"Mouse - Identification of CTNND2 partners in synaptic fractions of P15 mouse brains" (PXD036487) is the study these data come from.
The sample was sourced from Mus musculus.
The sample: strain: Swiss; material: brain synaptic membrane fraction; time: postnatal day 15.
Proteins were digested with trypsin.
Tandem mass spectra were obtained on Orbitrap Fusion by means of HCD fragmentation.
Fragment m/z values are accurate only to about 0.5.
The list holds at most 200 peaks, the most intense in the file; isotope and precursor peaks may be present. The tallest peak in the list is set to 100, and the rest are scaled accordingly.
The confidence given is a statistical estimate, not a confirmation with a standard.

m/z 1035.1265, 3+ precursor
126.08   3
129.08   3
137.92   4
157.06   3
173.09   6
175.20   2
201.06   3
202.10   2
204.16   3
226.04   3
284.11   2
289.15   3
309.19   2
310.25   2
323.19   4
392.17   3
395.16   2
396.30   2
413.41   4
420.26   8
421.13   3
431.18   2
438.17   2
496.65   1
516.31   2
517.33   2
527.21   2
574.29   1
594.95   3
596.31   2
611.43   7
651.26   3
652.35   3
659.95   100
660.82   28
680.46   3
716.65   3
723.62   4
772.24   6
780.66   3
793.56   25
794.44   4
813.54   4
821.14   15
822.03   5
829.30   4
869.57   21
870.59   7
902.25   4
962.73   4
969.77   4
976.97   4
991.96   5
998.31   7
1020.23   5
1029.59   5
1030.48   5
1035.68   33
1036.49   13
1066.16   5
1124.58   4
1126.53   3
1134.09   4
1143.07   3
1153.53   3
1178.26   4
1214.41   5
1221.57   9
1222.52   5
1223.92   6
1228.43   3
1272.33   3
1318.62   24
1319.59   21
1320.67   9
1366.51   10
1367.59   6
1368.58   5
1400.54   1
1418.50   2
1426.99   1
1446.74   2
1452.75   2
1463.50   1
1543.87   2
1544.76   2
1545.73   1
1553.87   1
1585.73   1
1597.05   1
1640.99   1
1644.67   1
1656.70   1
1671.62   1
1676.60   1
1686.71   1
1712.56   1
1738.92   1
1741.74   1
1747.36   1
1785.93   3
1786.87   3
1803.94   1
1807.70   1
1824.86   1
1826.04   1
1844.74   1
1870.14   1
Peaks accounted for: 175.20 = y1+ +R; 289.15 = y2+ +N; 1124.58 = y10+; 1221.57 = y11+ +P; 611.43 = y11++; 1318.62 = y12+ +P; 659.95 = y12++; 821.14 = y15++ +PPQ; 869.57 = y16++ +P; 1824.86 = y17+ +S; 201.06 = b2+ +SL; 998.31 = b9+; 1366.51 = b13+; 829.30 = b16++ +PPP; 1785.93 = b17+ +Q; 157.06 = y1-H2O+; 284.11 = b3-H2O+; 173.09 = a2+; 1222.52 = y11+ 13C; 1319.59 = y12+ 13C; 1367.59 = b13+ 13C; 1786.87 = b17+ 13C; 1826.04 = y17+ 13C
Likeliest peptide: SLTEMSSDFGHSSPPPQPPSMNSLSSENR
Conf.: 99%
Modified residues: none | Elemental formula: C128H199N37O49S2 | Precursor mass error: -2.6 ppm | Backbone bonds with an ion: 11 of 28 | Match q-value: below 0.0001 | Residues the ladder does not order: S1-L2, T3-F9, G10-S12, S20-E27